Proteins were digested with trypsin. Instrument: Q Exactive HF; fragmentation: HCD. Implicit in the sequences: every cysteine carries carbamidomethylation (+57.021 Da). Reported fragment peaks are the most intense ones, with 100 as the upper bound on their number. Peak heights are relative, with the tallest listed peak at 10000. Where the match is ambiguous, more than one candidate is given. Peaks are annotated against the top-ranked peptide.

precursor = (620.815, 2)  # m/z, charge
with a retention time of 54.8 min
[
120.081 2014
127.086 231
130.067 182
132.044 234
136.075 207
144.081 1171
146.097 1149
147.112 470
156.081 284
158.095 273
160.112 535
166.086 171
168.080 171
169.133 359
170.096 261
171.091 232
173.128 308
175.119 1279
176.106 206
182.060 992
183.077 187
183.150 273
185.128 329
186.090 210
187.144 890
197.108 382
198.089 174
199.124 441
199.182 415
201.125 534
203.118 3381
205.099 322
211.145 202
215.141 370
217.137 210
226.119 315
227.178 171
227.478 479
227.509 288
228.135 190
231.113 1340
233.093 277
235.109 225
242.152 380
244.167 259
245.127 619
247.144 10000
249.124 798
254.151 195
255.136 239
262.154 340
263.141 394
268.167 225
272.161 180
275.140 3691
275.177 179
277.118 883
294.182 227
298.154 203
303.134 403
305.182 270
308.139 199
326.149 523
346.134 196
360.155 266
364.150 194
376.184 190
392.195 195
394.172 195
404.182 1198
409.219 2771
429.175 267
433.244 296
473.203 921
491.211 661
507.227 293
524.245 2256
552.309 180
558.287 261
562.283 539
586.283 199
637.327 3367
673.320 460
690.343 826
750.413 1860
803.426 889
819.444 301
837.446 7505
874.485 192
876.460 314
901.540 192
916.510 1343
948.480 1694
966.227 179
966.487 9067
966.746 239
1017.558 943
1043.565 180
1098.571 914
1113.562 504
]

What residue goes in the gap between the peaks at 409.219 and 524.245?
Subtraction gives 115.026, which matches the residue mass of aspartate (D) (115.027).

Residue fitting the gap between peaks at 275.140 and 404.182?
The spacing of 129.042 matches glutamate (E), whose residue mass is 129.043.

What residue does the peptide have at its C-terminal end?
Arginine (R)

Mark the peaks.
a2 247.144
y8 966.487
y7 837.446
b2 275.140
y5 637.327
y3 409.219
y4 524.245
imm(F) 120.081
y6 750.413
y8-H2O 948.480
y1 175.119
b3 404.182
b4-H2O 473.203
int(FE) 277.118
int(FE-CO) 249.124
b4 491.211
y2-NH3 245.127
int(SL) 201.125
y9 1113.562
y2 262.154
int(SL-CO) 173.128
y7-H2O 819.444
y4-NH3 507.227
y1-NH3 158.095
int(FS) 235.109
b5-H2O 586.283
y3-NH3 392.195
int(FES) 364.150
a3 376.184

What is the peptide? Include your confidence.
1) (+26)-TFESLLDFSR (0.85)

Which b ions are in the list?
b2, b3 and b4.

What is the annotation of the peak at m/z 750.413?
m/z 750.413: y6, the last 6 residues (LLDFSR), charge 1+.